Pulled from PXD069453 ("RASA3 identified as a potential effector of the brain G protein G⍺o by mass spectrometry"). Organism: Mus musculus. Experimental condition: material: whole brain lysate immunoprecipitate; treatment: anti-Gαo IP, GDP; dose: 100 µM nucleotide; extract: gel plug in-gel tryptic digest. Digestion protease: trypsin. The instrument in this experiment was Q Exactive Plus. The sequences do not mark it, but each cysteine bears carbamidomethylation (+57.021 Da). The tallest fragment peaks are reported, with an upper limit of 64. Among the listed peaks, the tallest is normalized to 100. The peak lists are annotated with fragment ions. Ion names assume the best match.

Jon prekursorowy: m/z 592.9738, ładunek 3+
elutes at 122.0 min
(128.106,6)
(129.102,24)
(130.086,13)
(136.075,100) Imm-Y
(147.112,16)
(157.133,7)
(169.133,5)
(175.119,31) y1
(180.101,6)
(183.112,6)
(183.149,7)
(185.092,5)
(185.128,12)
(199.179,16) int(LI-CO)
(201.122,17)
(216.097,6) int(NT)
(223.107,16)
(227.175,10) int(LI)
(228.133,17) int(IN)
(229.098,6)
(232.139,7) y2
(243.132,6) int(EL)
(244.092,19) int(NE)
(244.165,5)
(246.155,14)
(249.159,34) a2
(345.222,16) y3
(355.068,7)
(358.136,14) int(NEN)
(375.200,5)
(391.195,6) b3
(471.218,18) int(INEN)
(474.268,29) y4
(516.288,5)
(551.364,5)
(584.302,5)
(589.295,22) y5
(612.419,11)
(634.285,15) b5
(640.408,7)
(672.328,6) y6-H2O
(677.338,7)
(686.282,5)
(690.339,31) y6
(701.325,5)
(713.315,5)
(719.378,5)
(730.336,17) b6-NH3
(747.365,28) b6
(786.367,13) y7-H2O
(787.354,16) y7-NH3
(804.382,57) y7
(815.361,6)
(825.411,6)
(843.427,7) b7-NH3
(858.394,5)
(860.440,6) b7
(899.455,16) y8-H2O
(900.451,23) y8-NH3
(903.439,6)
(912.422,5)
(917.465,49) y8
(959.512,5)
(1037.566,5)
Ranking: {"YINENLIINTDELGR": 0.99}
Modified residues: none
Theoretical neutral mass: 1775.9054 Da
Share of listed intensity explained: 69%
Cleavages seen: 11 of 14
Precursor neutral mass: 1775.900 Da